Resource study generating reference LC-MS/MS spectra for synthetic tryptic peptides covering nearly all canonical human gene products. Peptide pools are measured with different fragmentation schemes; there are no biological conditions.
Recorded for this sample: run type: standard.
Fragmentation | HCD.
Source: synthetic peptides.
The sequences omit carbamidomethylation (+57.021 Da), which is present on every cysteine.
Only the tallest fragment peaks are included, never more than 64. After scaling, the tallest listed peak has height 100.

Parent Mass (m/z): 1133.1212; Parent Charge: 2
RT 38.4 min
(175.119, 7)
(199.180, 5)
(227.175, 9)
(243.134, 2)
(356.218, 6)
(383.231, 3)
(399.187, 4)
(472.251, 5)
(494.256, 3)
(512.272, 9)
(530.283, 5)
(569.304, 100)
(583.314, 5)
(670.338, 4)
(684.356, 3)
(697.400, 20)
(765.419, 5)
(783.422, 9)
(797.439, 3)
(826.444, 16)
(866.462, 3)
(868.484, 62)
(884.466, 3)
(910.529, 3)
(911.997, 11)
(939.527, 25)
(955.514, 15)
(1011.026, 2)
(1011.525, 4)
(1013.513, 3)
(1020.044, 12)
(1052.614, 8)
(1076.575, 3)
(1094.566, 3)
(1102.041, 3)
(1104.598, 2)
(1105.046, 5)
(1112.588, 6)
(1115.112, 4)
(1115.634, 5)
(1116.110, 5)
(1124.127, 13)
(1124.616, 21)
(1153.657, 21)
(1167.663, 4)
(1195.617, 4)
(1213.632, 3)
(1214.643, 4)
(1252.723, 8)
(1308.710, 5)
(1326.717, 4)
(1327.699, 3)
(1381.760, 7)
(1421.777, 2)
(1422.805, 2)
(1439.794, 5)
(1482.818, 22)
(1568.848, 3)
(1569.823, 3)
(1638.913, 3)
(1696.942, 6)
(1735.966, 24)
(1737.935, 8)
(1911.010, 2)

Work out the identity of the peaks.
175.119,y1 +R
472.251,y4 +PAE
569.304,y5 +P
697.400,y6 +K
826.444,y7 +E
939.527,y8 +I
1052.614,y9 +I
1153.657,y10 +T
1252.723,y11 +V
1381.760,y12 +E
1482.818,y13 +T
1638.913,y15 +GV
1735.966,y16 +P
868.484,y16++
911.997,y17++ +S
955.514,y18++ +S
1020.044,y19++ +E
1076.575,y20++ +L
227.175,b2 +IL
356.218,b3 +E
530.283,b5 +SS
684.356,b7 +PG
783.422,b8 +V
884.466,b9 +T
1013.513,b10 +E
1112.588,b11 +V
1213.632,b12 +T
1326.717,b13 +I
1439.794,b14 +I
1568.848,b15 +E
1696.942,b16 +K
1011.026,y19-H2O++
1011.525,y19-NH3++
512.272,b5-H2O
765.419,b8-H2O
866.462,b9-H2O
1094.566,b11-H2O
1195.617,b12-H2O
1308.710,b13-H2O
1421.777,b14-H2O
199.180,a2
1124.127,precursor-H2O++
1124.616,precursor-NH3++
243.134,int LE
1214.643,b12 13C

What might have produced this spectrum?
ILESSPGVTEVTIIEKPPAER, probability 99%

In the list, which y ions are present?
y1, y4, y5, y6, y7, y8, y9, y10, y11, y12, y13, y15, y16, y17, y18, y19 and y20.